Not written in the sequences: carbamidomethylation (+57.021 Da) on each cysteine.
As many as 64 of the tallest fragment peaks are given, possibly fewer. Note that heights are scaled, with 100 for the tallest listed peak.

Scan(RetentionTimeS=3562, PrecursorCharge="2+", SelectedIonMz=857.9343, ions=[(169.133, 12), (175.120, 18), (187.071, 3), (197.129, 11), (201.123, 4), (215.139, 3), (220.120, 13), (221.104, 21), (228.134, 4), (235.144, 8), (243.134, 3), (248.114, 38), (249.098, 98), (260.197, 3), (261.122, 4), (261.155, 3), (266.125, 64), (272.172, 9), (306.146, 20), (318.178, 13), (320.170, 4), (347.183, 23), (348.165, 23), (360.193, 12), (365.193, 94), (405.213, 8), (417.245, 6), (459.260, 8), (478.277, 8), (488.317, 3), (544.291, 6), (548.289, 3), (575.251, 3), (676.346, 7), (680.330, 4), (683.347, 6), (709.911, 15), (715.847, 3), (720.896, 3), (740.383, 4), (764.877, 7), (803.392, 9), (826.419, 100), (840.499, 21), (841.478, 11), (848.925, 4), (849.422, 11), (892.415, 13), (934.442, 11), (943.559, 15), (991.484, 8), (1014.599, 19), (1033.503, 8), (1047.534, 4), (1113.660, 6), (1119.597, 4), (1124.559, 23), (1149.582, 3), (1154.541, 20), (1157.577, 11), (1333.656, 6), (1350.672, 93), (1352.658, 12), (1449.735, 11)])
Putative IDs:
1) QHVPVYVSEQMVGNK (prob. 0.99)
Chemical formula: C75H119N21O23S
Calculated mass: 1713.8508 Da
Precursor mass error: +1.9 ppm
Share of listed intensity explained: 58%
Bonds covered: 10 of 14
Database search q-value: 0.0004
Neutral mass: 1713.854 Da
Order taken from the database: Q1-H2, P4-V5, S8-E9, N14-K15
Fragment assignments: 249.10 b2-NH3, 365.19 b3, 1350.67 y12, 266.13 b2, 248.11 b2-H2O, 347.18 b3-H2O, 348.17 b3-NH3, 1154.54 y10, 318.18 y3, 892.42 y8, 360.19 internal PVY, 169.13 internal VP-CO, 849.42 precursor-NH3(2+), 197.13 internal VP, 1449.74 y13, 459.26 internal VPVY, 991.48 y9, 676.35 y6, 1333.66 y12-NH3, 544.29 b5-NH3, 417.25 y4, 848.93 precursor-H2O(2+), 1149.58 b10-H2O, 261.16 y2, 548.29 y5

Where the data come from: The digestion used trypsin. The mass spectrometer was Q Exactive.